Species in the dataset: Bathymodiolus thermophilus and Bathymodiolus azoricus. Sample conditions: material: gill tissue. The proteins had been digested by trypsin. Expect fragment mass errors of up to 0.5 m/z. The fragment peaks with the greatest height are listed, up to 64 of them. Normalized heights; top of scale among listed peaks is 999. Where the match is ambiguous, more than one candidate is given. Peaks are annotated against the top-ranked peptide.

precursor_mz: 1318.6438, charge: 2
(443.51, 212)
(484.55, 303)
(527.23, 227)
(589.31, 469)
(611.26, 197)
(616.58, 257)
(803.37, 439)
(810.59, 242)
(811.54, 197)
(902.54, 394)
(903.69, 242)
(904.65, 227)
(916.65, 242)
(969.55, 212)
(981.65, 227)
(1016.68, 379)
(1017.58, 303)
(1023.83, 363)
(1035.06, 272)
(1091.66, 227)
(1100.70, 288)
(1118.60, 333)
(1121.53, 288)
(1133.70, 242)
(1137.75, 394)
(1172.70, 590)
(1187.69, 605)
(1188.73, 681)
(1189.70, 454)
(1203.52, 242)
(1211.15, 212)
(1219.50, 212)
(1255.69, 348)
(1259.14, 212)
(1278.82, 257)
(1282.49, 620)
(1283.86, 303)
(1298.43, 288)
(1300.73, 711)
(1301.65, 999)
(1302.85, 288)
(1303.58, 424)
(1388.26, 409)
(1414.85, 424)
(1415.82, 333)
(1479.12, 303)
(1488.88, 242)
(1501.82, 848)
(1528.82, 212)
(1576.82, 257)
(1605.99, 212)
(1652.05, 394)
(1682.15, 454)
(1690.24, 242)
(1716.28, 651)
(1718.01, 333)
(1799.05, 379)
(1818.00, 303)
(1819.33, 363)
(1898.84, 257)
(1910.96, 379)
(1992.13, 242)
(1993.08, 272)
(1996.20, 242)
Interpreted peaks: 589.31 is y_6 | 803.37 is y_8 | 902.54 is y_9 | 1016.68 is y_10 | 1187.69 is y_12 | 1300.73 is y_13 | 1118.60 is b_11-H2O | 1488.88 is b_15-H2O | 903.69 is y_9 iso1 | 1017.58 is y_10 iso1
What it could be:
1. ESGDGTVFETLSILGNNVTIGGADNR (90%)
Formula: C110H178N32O43
Calculated monoisotopic mass: 2635.2726 Da
Error: +0.2 ppm
Cleavages seen: 6 of 25
Measured neutral mass: 2635.273 Da
Order taken from the database: E1-I13, G15-N16, T19-I20, G21-R26